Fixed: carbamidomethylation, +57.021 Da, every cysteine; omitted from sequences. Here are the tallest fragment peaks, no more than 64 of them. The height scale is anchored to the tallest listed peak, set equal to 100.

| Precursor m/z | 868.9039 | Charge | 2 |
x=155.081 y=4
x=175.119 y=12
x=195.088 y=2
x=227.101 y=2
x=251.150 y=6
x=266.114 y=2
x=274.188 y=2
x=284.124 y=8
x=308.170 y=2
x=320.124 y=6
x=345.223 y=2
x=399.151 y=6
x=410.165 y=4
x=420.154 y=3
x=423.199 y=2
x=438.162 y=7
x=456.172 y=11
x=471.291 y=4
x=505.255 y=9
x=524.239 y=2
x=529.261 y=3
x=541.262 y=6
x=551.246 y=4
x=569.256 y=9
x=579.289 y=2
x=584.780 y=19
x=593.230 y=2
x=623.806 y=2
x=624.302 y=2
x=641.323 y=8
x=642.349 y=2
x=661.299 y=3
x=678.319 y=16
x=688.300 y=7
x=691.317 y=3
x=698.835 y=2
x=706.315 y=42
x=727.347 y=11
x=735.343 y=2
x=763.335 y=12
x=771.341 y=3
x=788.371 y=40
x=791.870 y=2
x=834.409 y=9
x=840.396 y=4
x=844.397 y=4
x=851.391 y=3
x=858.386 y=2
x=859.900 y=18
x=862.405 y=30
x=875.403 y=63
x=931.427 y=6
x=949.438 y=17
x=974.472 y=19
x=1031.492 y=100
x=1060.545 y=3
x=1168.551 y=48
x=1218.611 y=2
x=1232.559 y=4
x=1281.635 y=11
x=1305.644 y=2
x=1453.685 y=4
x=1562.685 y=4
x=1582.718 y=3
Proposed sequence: GPEGDLHGVSPGECAVR [high, 99%]
Formula: C71H113N23O26S
Calculated mass: 1735.7948 Da
Error: -0.9 ppm
Matched intensity: 93%
Termini: one end was not made by the enzyme
Stretches of unproven order: G12-E13
Fragment matches:
- y1, 175.119
- y2, 274.188
- y3, 345.223
- y4, 505.255
- y6, 691.317
- y7, 788.371
- y8, 875.403
- y9, 974.472
- y10, 1031.492
- y11, 1168.551
- y11^2, 584.780
- y12, 1281.635
- y12^2, 641.323
- y13^2, 698.835
- y14, 1453.685
- y14^2, 727.347
- y15, 1582.718
- y15^2, 791.870
- y16^2, 840.396
- b2, 155.081
- b3, 284.124
- b5, 456.172
- b6, 569.256
- b7, 706.315
- b8, 763.335
- b9, 862.405
- b10, 949.438
- b13, 1232.559
- b16, 1562.685
- y7-NH3, 771.341
- b3-H2O, 266.114
- b5-H2O, 438.162
- b6-H2O, 551.246
- b7-H2O, 688.300
- b9-H2O, 844.397
- b10-H2O, 931.427
- a6, 541.262
- a7, 678.319
- a8, 735.343
- a9, 834.409
- precursor-H2O^2, 859.900
- internal HG, 195.088
- internal PE, 227.101
- internal LH, 251.150
- internal LHG, 308.170
- internal PEGD, 399.151
- internal GDLH, 423.199

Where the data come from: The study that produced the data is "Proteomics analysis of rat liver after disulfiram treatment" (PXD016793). The specimen is from Rattus norvegicus. The sample: strain: Sprague-Dawley; material: liver; treatment: disulfiram; dose: 100 mg/kg body weight; medium: standard diet; time: 12 weeks. Cleavage enzyme: trypsin. Spectra were acquired by HCD fragmentation; the instrument was Q Exactive.